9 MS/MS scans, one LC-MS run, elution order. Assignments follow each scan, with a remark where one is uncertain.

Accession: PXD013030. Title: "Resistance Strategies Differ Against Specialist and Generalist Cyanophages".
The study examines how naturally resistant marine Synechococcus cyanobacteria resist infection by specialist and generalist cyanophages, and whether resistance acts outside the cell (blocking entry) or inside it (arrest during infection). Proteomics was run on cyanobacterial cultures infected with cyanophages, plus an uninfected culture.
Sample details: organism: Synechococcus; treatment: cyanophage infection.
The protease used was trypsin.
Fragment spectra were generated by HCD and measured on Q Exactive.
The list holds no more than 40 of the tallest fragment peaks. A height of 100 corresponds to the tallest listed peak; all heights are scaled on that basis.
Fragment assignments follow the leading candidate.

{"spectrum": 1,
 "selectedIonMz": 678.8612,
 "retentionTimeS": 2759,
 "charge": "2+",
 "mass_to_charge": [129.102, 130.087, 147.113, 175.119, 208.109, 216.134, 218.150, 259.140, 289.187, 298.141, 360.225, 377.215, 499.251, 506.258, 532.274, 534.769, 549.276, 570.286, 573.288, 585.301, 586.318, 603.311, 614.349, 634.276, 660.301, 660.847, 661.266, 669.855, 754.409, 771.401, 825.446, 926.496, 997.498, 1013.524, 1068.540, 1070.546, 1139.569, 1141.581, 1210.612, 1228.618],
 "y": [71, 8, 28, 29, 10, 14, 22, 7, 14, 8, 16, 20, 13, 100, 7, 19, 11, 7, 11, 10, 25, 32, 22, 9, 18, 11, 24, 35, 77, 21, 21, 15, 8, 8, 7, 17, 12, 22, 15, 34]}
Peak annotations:
m/z 754.41: y8
m/z 129.10: y1-H2O
m/z 669.86: precursor-H2O²⁺
m/z 1228.62: y14
m/z 603.31: b7
m/z 147.11: y1
m/z 586.32: y6
m/z 1141.58: y13
m/z 218.15: y2
m/z 825.45: y9
m/z 771.40: b9
m/z 534.77: b12²⁺
m/z 1070.55: y12
m/z 360.23: y4
m/z 1210.61: b14
m/z 926.50: y10
m/z 289.19: y3
m/z 216.13: b2
m/z 499.25: b11²⁺
m/z 1139.57: b13
m/z 585.30: b7-H2O
m/z 1013.52: y11
m/z 130.09: y1-NH3
m/z 997.50: b11
m/z 298.14: internal-APE
m/z 570.29: b13²⁺
m/z 532.27: b6
m/z 1068.54: b12
Ranked matches: {"KSAGSTAPAPEAAAK": "99%"}
Formula: C57H97N17O21
Calculated monoisotopic mass: 1355.7045 Da
Error: +2.5 ppm
Residues whose order the peaks leave open: P8-A9, P10-E11

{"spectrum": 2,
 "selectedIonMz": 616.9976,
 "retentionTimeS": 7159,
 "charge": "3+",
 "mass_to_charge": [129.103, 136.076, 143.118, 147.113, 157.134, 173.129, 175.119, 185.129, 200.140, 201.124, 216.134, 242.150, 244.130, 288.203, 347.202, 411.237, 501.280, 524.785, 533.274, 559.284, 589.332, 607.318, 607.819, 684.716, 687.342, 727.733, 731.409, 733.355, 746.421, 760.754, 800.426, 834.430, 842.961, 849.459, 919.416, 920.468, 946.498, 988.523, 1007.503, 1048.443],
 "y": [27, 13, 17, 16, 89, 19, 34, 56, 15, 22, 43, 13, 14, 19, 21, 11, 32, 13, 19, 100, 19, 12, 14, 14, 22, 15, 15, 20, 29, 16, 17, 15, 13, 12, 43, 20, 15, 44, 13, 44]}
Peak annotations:
m/z 559.28: y5
m/z 175.12: y1
m/z 687.34: y6
m/z 347.20: y3
m/z 800.43: y7
m/z 524.79: b10²⁺
m/z 849.46: b8
Ranked matches: {"TGQALHQLAQLQPDTAR with an M+1 precursor": "90%"}
Formula: C78H130N26O26
Calculated monoisotopic mass: 1846.9650 Da
Residues whose order the peaks leave open: T1-L8, A9-Q10, P13-D14, T15-A16

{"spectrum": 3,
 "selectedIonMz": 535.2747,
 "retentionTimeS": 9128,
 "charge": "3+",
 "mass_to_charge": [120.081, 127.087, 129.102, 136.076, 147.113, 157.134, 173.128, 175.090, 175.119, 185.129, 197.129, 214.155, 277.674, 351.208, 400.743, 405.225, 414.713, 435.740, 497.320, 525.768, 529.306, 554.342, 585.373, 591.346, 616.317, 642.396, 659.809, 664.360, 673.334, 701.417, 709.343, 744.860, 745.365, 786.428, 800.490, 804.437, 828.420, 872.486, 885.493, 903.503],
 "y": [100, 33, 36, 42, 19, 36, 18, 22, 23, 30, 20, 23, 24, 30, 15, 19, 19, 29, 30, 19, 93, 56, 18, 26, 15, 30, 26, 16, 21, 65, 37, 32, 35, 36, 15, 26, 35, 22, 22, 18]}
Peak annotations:
m/z 701.42: y5
m/z 175.12: y1
m/z 175.09: a2
m/z 616.32: y10²⁺
m/z 800.49: y6
Ranked matches: {"AMGLSDNDVLDK(+57.02)LR": "30%", "AMGLSDNDVLD(+57.02)KLR": "5%", "something else": "65%"}
These differ only in where the modification sits.

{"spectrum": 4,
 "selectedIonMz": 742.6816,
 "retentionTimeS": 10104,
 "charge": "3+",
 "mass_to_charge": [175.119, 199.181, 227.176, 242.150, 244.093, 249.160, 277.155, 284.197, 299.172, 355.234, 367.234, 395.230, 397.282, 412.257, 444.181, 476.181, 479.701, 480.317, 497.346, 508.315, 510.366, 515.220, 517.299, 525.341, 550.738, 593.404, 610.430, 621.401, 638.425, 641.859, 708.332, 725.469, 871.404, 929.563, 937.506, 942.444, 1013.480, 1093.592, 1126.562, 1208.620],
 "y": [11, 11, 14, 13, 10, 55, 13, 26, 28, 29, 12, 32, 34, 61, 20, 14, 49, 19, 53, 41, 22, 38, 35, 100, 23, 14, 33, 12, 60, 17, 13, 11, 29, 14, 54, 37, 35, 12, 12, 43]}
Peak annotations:
m/z 942.44: y8
m/z 1013.48: y9
m/z 871.40: y7
m/z 476.18: b4
m/z 708.33: y6
m/z 1126.56: y10
m/z 175.12: y1
Ranked matches: {"AM(+15.99)E(+57.02)APAAGDAAALAAYNNTFGR": "20%", "(+57.02)-AM(+15.99)EAPAAGDAAALAAYNNTFGR": "20%", "something else": "60%"}
These differ only in where the modification sits.

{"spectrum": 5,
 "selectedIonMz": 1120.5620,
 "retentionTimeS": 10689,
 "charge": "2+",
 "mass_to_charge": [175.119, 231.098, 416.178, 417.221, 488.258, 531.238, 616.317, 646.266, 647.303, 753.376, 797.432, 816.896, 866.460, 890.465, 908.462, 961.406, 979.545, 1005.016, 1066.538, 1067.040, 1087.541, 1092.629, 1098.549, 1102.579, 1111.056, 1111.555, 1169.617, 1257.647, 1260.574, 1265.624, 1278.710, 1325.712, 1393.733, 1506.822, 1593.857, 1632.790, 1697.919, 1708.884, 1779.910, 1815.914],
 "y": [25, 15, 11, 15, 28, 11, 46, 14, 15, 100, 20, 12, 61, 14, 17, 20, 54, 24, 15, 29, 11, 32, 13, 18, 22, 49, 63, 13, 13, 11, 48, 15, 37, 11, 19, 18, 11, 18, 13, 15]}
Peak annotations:
m/z 753.38: y6
m/z 866.46: y7
m/z 979.55: y8
m/z 1111.56: precursor-NH3²⁺
m/z 1278.71: y10
m/z 616.32: y5
m/z 1393.73: y11
m/z 1092.63: y9
m/z 488.26: y4
m/z 175.12: y1
m/z 1005.02: y17²⁺
m/z 1111.06: precursor-H2O²⁺
m/z 797.43: y13²⁺
m/z 961.41: b9
m/z 1593.86: y13
m/z 1708.88: y14
m/z 231.10: b2
m/z 417.22: y3
m/z 646.27: b6
m/z 890.47: y15²⁺
m/z 1779.91: y15
m/z 1260.57: b11
m/z 1506.82: y12
m/z 416.18: internal-TQAD
m/z 531.24: b5
Ranked matches: {"TETQADSLDWLLLHQANQR with an M+1 precursor": "99%"}
Formula: C96H151N29O33
Calculated monoisotopic mass: 2238.1029 Da
Residues whose order the peaks leave open: T1-E2, T3-Q4, N17-Q18

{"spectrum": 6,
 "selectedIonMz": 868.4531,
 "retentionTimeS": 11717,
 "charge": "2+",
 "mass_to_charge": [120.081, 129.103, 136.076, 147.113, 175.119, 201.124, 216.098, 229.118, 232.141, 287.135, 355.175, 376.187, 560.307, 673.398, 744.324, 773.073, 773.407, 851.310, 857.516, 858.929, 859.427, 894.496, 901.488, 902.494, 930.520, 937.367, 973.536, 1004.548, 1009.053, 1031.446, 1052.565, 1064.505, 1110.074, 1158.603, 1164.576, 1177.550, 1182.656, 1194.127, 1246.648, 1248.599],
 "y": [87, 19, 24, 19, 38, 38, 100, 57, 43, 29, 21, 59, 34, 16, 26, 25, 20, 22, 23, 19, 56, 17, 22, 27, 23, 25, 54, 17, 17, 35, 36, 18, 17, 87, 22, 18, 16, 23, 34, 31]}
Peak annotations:
m/z 120.08: Imm-F
m/z 376.19: b3
m/z 229.12: b2
m/z 201.12: a2
m/z 560.31: y5
m/z 1246.65: y11
m/z 857.52: y8
m/z 129.10: y1-H2O
m/z 147.11: y1
m/z 1004.55: y9
m/z 1182.66: y11-CH4SO
Ranked matches: {"DLFINQM(+15.99)ALIDQAVK with an M+1 precursor": "50%", "DLFIN(+0.98)QM(+15.99)ALIDQAVK": "30%", "DLFINQ(+0.98)M(+15.99)ALIDQAVK": "5%"}
A deamidated peptide is hard to tell from a heavier isotope of the unmodified one.

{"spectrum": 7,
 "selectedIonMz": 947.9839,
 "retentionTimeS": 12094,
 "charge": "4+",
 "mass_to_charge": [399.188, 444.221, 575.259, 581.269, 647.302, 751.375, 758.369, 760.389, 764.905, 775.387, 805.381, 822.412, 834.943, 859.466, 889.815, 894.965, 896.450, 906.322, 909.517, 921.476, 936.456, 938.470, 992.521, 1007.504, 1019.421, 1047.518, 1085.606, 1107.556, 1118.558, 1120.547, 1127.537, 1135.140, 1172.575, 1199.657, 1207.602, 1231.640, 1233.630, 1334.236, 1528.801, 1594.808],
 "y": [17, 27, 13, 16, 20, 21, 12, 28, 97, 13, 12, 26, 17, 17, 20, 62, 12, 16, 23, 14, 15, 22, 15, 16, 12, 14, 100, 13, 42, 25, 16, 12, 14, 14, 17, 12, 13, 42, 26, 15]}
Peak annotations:
m/z 1085.61: y19²⁺
m/z 1334.24: y24²⁺
m/z 909.52: y8
m/z 889.82: y24³⁺
m/z 399.19: internal-PTAE
m/z 906.32: b7
m/z 1199.66: y21²⁺
m/z 1019.42: b8
m/z 1135.14: y20²⁺
Ranked matches: {"C(+57.02)SEDDLWLTPTAEVPVTSLHRDEIIPADQLPLR with an M+2 precursor": "60%", "something else": "40%"}

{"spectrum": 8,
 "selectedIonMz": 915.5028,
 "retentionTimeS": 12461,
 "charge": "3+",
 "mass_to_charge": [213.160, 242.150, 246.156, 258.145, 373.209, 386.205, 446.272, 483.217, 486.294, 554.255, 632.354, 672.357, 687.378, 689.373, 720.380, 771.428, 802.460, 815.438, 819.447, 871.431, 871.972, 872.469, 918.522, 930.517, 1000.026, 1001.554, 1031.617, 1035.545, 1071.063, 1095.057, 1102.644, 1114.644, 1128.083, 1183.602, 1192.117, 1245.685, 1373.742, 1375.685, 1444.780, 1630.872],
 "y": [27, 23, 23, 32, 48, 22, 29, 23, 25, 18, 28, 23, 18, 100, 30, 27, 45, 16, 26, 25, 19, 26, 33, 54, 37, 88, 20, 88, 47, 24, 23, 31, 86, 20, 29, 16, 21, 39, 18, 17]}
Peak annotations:
m/z 689.37: y6
m/z 1001.55: y9
m/z 930.52: y8
m/z 802.46: y7
m/z 258.15: internal-SAV
m/z 1114.64: y10
m/z 446.27: y4
m/z 632.35: y5
m/z 213.16: b2
m/z 872.47: b18²⁺ iso1
m/z 246.16: y2
m/z 242.15: internal-QL
m/z 1373.74: b14
m/z 871.97: b18²⁺
m/z 687.38: b14²⁺
m/z 1444.78: b15
m/z 815.44: b17²⁺
m/z 1245.69: b12
Ranked matches: {"LVISAVEHPAVEGAAGQLAQLGWTVAR with an M+1 precursor": "90%"}
Formula: C123H199N35O36
Calculated monoisotopic mass: 2742.4817 Da
Residues whose order the peaks leave open: L1-V2, I3-E12, G13-A14, G16-Q17, T24-V25, A26-R27

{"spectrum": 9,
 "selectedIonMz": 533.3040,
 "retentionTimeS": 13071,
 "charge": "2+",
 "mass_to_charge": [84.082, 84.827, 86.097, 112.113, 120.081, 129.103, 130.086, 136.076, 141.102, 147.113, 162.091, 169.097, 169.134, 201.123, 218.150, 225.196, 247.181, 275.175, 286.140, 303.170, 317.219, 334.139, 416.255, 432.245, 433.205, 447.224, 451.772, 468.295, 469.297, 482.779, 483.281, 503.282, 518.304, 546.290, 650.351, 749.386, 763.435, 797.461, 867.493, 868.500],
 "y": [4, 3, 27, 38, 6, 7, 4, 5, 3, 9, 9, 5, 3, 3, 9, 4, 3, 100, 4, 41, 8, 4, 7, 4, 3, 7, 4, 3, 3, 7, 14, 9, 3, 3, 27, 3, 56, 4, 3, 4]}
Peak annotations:
m/z 275.18: a2
m/z 763.44: y7
m/z 303.17: b2
m/z 650.35: y6
m/z 86.10: Imm-L/I
m/z 162.09: a1
m/z 218.15: y2
m/z 147.11: y1
m/z 503.28: y5
m/z 317.22: y3
m/z 416.26: b3
m/z 129.10: y1-H2O
m/z 447.22: internal-LFAD
m/z 120.08: Imm-F
m/z 136.08: Imm-Y
m/z 334.14: internal-FAD
m/z 432.25: y4
m/z 286.14: internal-ADV
m/z 84.08: Imm-K-NH3
m/z 130.09: y1-NH3
m/z 433.21: internal-FADV
m/z 201.12: y2-NH3
m/z 749.39: b6
Ranked matches: {"(+26.02)-YLLFADVAK": "75%", "something else": "25%"}